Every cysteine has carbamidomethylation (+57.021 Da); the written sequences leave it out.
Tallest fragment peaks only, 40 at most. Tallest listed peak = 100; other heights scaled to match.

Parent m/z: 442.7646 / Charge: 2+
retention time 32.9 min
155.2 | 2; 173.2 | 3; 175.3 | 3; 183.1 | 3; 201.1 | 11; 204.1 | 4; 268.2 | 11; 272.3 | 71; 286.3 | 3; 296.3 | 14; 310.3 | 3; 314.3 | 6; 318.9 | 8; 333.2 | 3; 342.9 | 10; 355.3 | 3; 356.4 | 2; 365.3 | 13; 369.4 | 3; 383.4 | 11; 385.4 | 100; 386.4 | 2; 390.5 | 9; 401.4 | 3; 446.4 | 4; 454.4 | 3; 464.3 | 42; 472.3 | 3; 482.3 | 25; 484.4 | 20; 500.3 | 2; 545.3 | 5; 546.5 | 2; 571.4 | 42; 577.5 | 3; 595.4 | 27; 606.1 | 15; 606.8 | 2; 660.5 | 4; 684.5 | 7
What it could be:
* EAISVIPR [0.99]
Cleavages seen: 6 of 7
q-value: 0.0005
Source protein: Pleckstrin homology domain protein OPY1 (OPY1, P38271)
Location: 90-97
Precursor neutral mass: 883.515 Da
Residues the ladder does not order: E1-A2
Interpreted peaks: 175.3 -> y_1 +R | 272.3 -> y_2 +P | 385.4 -> y_3 +I | 484.4 -> y_4 +V | 571.4 -> y_5 +S | 684.5 -> y_6 +I | 342.9 -> y_6^2 | 201.1 -> b_2 +EA | 314.3 -> b_3 +I | 401.4 -> b_4 +S | 500.3 -> b_5 +V | 183.1 -> b_2-18 | 296.3 -> b_3-18 | 383.4 -> b_4-18 | 482.3 -> b_5-18 | 595.4 -> b_6-18 | 173.2 -> a_2 | 472.3 -> a_5 | 386.4 -> y_3 M+1

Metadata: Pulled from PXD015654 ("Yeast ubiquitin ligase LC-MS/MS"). The sample under study is from Saccharomyces cerevisiae. Sample details: material: cells; medium: synthetic complete medium (SILAC light/heavy); time: early logarithmic phase. Digestion: trypsin. Run on LTQ Orbitrap Velos, fragmented with CID. Fragment tolerance: 0.5 m/z.